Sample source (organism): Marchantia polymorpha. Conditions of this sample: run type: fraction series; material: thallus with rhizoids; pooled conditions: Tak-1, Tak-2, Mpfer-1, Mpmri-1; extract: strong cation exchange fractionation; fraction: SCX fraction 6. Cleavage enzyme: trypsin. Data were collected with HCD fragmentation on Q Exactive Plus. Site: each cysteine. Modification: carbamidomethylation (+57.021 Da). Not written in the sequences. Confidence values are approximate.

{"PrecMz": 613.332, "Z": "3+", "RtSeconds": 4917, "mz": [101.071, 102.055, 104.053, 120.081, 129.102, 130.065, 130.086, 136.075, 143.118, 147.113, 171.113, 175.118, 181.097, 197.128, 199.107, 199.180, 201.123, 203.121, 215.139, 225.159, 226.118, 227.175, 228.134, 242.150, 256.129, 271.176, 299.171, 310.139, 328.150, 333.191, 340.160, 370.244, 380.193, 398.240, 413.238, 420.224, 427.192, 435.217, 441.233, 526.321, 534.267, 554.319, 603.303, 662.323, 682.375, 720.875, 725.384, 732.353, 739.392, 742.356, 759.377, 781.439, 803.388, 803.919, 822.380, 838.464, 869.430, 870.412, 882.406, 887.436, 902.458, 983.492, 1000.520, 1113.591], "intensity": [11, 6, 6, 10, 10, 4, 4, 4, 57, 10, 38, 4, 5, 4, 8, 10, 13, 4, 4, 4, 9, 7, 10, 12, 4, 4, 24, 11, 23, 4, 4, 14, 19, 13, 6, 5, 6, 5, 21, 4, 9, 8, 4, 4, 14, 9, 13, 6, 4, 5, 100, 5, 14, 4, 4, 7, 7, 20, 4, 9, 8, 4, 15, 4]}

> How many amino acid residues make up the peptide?
Residue count: 17.

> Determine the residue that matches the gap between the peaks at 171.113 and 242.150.
Between the peaks lies a gap of 71.037, matching alanine (A), for which the residue mass is 71.037.

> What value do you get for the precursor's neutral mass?
Result 1836.974 Da; calc: (m/z − 1.00728) × 3.

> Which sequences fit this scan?
AVAGVPTEILQPQNSWK - very strong

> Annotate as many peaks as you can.
147.113 is y_1, 333.191 is y_2, 420.224 is y_3, 534.267 is y_4, 662.323 is y_5, 759.377 is y_6, 380.193 is y_6++, 887.436 is y_7, 1000.520 is y_8, 720.875 is y_12++, 171.113 is b_2, 242.150 is b_3, 299.171 is b_4, 398.240 is b_5, 725.384 is b_8, 838.464 is b_9, 129.102 is y_1-H2O, 130.086 is y_1-NH3, 742.356 is y_6-NH3, 869.430 is y_7-H2O, 870.412 is y_7-NH3, 435.217 is y_7-H2O++, 983.492 is y_8-NH3, 143.118 is a_2, 271.176 is a_4, 370.244 is a_5, 181.097 is PT-H2O internal, 197.128 is VP internal, 199.107 is PT internal, 199.180 is IL-CO internal, 226.118 is QP internal, 227.175 is IL internal, 228.134 is VAG internal, 310.139 is PTE-H2O internal, 328.150 is PTE internal, 340.160 is PQN internal, 427.192 is PQNS internal, 441.233 is PTEI internal, 554.319 is PTEIL internal, 682.375 is PTEILQ internal, 101.071 is imm Q, 102.055 is imm E